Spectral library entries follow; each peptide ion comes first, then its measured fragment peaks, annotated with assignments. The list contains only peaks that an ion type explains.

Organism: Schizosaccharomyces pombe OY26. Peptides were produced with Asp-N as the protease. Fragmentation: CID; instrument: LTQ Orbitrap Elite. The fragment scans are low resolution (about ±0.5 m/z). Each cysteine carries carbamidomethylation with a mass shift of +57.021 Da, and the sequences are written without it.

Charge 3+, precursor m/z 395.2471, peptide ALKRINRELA
371.81 92 y9+++
500.56 999 y8++
557.19 216 y9++
Est. probability: 99%

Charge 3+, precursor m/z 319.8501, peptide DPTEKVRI
185.09 195 a2+
195.08 51 b2-H2O+
213.08 139 b2+
258.18 116 y4++
281.66 982 y7+++
288.21 333 y2+
364.31 296 y6-H2O++
373.39 999 y6++
387.33 248 y3+
388.26 35 y3+ isotope
421.97 597 y7++
Est. probability: 99%